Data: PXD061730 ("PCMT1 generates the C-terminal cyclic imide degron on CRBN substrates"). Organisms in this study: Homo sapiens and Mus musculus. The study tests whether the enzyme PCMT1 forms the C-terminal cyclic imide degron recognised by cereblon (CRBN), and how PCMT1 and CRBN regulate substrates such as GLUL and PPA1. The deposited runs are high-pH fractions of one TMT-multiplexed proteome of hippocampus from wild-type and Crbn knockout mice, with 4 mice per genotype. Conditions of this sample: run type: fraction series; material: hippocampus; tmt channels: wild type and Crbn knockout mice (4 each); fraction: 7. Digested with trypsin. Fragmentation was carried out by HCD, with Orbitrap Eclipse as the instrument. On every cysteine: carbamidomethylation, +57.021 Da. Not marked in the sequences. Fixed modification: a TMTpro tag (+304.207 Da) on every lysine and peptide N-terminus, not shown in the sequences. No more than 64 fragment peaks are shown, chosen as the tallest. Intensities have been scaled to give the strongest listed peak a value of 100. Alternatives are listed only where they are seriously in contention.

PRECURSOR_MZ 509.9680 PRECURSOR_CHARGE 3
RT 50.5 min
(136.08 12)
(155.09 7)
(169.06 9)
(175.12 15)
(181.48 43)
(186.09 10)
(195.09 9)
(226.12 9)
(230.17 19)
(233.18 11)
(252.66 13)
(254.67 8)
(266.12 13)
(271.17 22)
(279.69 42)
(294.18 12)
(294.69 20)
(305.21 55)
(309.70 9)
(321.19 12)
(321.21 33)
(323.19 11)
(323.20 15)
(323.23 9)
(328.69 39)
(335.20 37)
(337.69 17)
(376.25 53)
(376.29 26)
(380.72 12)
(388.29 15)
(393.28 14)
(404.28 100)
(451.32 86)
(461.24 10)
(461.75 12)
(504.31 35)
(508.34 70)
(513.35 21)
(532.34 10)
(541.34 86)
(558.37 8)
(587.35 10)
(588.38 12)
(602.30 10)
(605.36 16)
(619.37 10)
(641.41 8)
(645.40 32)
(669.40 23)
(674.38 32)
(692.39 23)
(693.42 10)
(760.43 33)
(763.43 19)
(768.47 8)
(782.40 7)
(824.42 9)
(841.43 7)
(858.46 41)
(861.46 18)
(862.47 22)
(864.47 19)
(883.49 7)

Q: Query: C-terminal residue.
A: Lysine (K).

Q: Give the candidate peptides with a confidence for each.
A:
  VHQVN(deam)GHK | 99%

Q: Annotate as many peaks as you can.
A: 451.32 y1, 588.38 y2, 294.69 y2^2, 645.40 y3, 323.20 y3^2, 760.43 y4, 380.72 y4^2, 404.28 b1, 541.34 b2, 271.17 b2^2, 669.40 b3, 335.20 b3^2, 768.47 b4, 883.49 b5, 461.75 b6-H2O^2, 376.29 a1, 513.35 a2, 641.41 a3, 305.21 whole tag

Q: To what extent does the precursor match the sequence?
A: m/z calculated: 509.9678. Resulting error: +0.5 ppm.

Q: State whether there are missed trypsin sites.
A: Zero missed sites.

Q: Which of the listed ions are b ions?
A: b1, b2, b3, b4 and b5.